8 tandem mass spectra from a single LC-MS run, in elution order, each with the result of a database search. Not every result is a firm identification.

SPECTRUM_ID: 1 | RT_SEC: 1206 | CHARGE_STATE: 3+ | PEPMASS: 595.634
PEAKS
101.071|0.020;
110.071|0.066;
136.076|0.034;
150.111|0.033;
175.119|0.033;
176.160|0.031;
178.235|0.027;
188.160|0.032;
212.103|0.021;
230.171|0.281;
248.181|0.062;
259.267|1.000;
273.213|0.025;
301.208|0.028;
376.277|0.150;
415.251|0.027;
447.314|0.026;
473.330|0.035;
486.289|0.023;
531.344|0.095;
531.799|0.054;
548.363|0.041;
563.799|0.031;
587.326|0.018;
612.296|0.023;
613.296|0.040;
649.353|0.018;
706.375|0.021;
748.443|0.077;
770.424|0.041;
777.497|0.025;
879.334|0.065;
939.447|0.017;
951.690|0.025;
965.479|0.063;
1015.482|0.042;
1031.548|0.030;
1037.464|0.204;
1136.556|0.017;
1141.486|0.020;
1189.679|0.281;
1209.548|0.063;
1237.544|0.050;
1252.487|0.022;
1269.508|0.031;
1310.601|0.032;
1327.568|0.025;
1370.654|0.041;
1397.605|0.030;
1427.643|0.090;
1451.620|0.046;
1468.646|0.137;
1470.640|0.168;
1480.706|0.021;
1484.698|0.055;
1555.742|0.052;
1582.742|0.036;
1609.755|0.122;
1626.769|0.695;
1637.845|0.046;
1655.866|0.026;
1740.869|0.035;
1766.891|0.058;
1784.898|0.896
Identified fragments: 110.071 is imm H | 136.076 is imm Y | 230.171 is whole tag | 273.213 is a1 | 301.208 is b1 | 376.277 is y1 | 415.251 is b2 | 447.314 is y2 | 486.289 is b3 | 548.363 is y3 | 649.353 is b4 | 706.375 is b5 | 748.443 is y5 | 1037.464 is b8 | 1136.556 is y9 | 1209.548 is a10 | 1237.544 is b10 | 1370.654 is y11 | 1484.698 is y12 | 1784.898 is p
Suggested sequence: [+229.1629]-ANAYGHGDAETAK[+229.1629] plus a sodium ion in place of a proton (+21.982 Da), site not determined
Match confidence: 90%
Source protein: Alanine racemase 1 (alr1, P10725)

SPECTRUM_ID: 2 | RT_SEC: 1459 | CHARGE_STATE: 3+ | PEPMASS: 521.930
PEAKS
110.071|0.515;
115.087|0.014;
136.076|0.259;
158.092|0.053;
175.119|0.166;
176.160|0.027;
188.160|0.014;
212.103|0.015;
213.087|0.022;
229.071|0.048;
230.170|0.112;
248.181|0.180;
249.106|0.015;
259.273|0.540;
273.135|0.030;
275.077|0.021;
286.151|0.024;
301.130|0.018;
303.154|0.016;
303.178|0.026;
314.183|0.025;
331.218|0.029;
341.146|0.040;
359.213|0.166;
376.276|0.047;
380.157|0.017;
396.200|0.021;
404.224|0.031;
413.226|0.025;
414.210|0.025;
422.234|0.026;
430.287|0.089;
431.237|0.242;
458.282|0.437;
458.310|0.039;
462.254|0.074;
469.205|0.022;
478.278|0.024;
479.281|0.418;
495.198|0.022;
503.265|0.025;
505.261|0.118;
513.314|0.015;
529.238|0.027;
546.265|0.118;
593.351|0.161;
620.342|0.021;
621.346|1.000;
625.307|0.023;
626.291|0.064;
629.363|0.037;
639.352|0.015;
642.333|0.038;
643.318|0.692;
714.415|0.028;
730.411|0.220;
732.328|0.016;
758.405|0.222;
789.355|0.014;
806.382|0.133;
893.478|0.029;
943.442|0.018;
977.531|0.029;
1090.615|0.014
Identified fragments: 110.071 is imm H | 136.076 is imm Y | 158.092 is y1-17 | 175.119 is y1 | 213.087 is internal PN[+0.9840] | 230.170 is whole tag | 273.135 is internal YH-28 | 286.151 is y2-17 | 301.130 is internal YH | 303.178 is y2 | 331.218 is a1 | 341.146 is internal PN[+0.9840]Q | 359.213 is b1 | 413.226 is y3-18 | 414.210 is y3-17 | 430.287 is a2 | 431.237 is y3 | 458.282 is b2 | 469.205 is internal PN[+0.9840]QQ | 529.238 is y4-17 | 546.265 is y4 | 593.351 is a3 | 621.346 is b3 | 626.291 is y5-17 | 643.318 is y5 | 730.411 is a4 | 758.405 is b4 | 789.355 is y6-17 | 806.382 is y6 | 943.442 is y7
Suggested sequence: [+229.1629]-EVYHYPN[+0.9840]QQR
Match confidence: 99%
Explained intensity: 71%
Source protein: Laccase (cotA, P07788)
Stretches of unproven order: none

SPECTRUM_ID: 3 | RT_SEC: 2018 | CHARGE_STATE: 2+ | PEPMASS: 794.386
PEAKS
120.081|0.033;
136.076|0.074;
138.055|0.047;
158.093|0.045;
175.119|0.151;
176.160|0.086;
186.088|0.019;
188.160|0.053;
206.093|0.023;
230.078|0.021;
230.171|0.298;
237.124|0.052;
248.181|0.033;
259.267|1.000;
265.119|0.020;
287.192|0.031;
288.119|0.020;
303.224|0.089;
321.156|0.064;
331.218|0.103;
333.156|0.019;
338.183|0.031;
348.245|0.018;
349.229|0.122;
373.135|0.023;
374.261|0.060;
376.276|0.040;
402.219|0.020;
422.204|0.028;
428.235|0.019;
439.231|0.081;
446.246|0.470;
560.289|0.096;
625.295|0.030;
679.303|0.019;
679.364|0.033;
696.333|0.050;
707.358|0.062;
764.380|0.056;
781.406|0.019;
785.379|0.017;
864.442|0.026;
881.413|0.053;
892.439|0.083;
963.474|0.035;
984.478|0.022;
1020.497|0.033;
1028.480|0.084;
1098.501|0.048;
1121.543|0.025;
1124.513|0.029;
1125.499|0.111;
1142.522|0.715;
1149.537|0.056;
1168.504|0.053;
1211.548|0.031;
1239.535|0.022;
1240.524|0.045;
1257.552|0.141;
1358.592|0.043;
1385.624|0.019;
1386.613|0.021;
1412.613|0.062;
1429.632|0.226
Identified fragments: 120.081 is imm F | 136.076 is imm Y | 158.093 is y1-17 | 175.119 is y1 | 186.088 is internal GQ | 230.078 is internal N[+0.9840]N | 230.171 is whole tag | 237.124 is internal TY-28 | 265.119 is internal TY | 288.119 is internal GET | 303.224 is a1 | 321.156 is y2-17 | 331.218 is b1 | 333.156 is internal FGQ | 338.183 is y2 | 422.204 is y3-17 | 428.235 is b2-18 | 439.231 is y3 | 446.246 is b2 | 560.289 is b3 | 625.295 is y5 | 679.303 is y6-17 | 679.364 is a4 | 696.333 is y6 | 707.358 is b4 | 764.380 is b5 | 785.379 is p-18^2 | 864.442 is a6 | 881.413 is y8 | 892.439 is b6 | 963.474 is b7 | 1020.497 is b8 | 1028.480 is y9 | 1121.543 is a9 | 1124.513 is y10-18 | 1125.499 is y10-17 | 1142.522 is y10 | 1149.537 is b9 | 1239.535 is y11-18 | 1240.524 is y11-17 | 1257.552 is y11
Suggested sequence: [+229.1629]-TN[+0.9840]NFGQAGETYR
Match confidence: 99%
Explained intensity: 62%
Source protein: Catalase X (katX, P94377)
Stretches of unproven order: none

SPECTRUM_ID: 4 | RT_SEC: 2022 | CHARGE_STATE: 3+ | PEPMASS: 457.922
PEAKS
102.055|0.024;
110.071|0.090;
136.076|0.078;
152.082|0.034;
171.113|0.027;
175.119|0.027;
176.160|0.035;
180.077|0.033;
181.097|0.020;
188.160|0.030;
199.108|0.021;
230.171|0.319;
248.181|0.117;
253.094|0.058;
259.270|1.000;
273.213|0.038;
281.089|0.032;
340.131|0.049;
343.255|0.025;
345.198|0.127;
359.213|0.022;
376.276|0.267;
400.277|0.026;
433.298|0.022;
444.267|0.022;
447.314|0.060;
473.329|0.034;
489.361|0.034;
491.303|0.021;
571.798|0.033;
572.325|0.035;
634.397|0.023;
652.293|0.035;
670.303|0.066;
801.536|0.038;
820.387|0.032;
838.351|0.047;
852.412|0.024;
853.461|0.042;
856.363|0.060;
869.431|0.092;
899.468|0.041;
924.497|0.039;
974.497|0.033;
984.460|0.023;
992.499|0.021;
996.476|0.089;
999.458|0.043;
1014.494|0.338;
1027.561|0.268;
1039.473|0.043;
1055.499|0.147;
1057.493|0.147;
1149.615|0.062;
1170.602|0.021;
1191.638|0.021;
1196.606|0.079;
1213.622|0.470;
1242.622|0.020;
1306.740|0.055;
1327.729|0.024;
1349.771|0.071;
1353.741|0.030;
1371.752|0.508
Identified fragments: no ion series assigned
Suggested sequence: unidentified

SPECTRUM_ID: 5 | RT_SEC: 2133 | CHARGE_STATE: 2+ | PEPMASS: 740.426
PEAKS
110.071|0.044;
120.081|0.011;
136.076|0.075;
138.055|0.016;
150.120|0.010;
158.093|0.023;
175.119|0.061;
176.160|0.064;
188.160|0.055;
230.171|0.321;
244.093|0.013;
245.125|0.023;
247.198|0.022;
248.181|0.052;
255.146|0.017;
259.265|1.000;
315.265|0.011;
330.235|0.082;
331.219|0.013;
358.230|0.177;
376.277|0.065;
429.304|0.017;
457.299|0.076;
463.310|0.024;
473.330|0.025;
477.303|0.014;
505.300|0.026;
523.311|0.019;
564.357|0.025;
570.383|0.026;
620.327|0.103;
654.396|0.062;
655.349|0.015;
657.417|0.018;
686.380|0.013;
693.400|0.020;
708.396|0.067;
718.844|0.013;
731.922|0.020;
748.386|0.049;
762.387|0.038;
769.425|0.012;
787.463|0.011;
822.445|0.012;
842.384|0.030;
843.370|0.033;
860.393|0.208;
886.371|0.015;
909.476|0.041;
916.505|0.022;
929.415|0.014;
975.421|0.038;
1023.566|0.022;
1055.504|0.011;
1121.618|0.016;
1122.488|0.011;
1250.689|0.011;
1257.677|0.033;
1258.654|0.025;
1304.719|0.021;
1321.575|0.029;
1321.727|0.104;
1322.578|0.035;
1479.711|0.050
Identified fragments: 230.171 is whole tag | 330.235 is a1 | 358.230 is b1 | 376.277 is y1 | 429.304 is a2 | 457.299 is b2 | 463.310 is y2 | 564.357 is y3 | 570.383 is b3 | 657.417 is b4 | 693.400 is y4 | 769.425 is b5-17 | 822.445 is y5 | 909.476 is y6
Suggested sequence: [+229.1629]-QVISEETSK[+229.1629] as its M+1 isotope
Match confidence: 99%
Explained intensity: 25%
Source protein: Stage V sporulation protein D (spoVD, Q03524)
Stretches of unproven order: none

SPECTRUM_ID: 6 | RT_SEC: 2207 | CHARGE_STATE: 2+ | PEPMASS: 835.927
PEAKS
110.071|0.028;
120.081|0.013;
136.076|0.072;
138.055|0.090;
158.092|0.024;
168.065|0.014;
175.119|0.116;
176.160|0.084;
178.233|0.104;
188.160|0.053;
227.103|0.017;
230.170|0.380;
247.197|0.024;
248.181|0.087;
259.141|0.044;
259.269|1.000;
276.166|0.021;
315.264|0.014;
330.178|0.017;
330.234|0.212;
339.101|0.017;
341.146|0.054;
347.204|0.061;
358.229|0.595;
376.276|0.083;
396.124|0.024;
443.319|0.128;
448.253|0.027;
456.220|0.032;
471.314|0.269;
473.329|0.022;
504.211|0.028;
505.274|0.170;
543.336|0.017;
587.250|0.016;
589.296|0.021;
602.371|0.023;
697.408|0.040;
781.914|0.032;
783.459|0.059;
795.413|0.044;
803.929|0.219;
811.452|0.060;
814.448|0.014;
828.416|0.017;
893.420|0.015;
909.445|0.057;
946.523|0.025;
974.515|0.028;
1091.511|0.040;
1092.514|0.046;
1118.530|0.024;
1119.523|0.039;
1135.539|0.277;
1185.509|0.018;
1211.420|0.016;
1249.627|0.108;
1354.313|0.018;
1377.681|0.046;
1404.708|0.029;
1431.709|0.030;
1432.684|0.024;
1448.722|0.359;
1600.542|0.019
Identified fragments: 136.076 is imm Y | 158.092 is y1-17 | 175.119 is y1 | 230.170 is whole tag | 259.141 is y2-17 | 276.166 is y2 | 330.178 is y3-17 | 330.234 is a1 | 341.146 is internal PEN | 347.204 is y3 | 358.229 is b1 | 443.319 is a2 | 448.253 is y4 | 471.314 is b2 | 504.211 is internal PENY | 697.408 is b4 | 783.459 is a5 | 811.452 is b5 | 909.445 is y8-64 | 946.523 is a6 | 974.515 is b6 | 1135.539 is y10-64
Suggested sequence: [+229.1629]-QIPENYTM[+15.9949]TATR as its M+1 isotope
Match confidence: 99%
Explained intensity: 45%
Source protein: Probable tRNA sulfurtransferase (thiI, O34595)
Stretches of unproven order: P3-E4, T7-M8

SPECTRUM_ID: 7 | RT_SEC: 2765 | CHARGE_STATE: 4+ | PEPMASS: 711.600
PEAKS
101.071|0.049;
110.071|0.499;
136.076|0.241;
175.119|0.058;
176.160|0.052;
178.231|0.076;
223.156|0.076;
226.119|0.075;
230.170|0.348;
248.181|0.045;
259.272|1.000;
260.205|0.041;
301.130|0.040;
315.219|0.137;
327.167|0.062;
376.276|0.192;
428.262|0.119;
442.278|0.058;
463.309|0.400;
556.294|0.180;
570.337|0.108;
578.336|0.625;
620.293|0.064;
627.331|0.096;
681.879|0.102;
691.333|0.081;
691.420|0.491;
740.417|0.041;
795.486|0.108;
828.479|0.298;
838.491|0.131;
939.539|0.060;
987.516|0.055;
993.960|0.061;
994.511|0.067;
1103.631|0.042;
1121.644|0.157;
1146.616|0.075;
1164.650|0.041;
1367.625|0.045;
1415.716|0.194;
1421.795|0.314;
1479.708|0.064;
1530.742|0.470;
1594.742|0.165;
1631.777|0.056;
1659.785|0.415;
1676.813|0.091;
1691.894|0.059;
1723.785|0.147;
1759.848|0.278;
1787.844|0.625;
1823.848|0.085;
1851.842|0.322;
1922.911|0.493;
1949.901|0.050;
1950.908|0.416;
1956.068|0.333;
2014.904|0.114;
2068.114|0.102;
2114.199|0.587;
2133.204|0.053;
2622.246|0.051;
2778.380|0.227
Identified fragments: 101.071 is imm Q | 110.071 is imm H | 136.076 is imm Y | 223.156 is y2-18^2 | 230.170 is whole tag | 376.276 is y1 | 463.309 is y2 | 556.294 is b4-64 | 578.336 is y3 | 620.293 is b4 | 627.331 is b5-64 | 691.333 is b5 | 691.420 is y4 | 740.417 is b6-64 | 828.479 is y5 | 1146.616 is b9-64 | 1415.716 is b12-64 | 1479.708 is b12 | 1530.742 is b13-64 | 1594.742 is b13 | 1659.785 is b14-64 | 1723.785 is b14 | 1787.844 is b15-64 | 1823.848 is a15 | 1851.842 is b15 | 1950.908 is b16-64 | 2014.904 is b16
Suggested sequence: [+229.1629]-GM[+15.9949]ADAISYRGPDDEQYHIDSK[+229.1629] as its M+1 isotope
Match confidence: 99%
Explained intensity: 55%
Source protein: Asparagine synthetase [glutamine-hydrolyzing] 2 (asnH, P42113)
Stretches of unproven order: G1-D4, I6-D12

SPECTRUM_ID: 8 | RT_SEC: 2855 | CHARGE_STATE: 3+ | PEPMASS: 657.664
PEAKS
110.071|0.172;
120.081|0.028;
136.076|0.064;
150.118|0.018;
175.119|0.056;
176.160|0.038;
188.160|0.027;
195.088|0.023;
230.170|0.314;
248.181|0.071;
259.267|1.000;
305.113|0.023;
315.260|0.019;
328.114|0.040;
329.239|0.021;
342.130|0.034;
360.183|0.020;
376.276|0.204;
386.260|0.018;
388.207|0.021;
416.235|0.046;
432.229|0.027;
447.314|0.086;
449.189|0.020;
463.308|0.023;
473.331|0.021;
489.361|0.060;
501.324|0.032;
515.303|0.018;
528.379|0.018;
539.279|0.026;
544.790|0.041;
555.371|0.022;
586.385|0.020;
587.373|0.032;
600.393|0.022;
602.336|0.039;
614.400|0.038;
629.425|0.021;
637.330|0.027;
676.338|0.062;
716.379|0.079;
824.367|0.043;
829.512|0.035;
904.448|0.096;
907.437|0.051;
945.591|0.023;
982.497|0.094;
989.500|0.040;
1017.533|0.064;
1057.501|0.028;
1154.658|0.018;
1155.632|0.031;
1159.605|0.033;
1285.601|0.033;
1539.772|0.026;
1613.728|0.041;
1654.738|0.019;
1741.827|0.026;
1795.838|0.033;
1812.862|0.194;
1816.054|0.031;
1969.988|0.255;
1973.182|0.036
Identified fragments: no ion series assigned
Suggested sequence: no peptide assigned

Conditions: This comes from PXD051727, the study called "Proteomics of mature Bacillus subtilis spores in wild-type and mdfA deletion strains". Species sampled: Bacillus subtilis PY79. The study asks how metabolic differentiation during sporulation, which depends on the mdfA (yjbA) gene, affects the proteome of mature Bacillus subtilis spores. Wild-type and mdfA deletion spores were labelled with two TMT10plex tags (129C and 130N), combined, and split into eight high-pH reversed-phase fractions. Sample conditions: strain: PY79; material: mature spores; extract: high pH reversed-phase peptide fraction; fraction: 2. Proteins were subjected to digestion with trypsin. The data come from Orbitrap Fusion.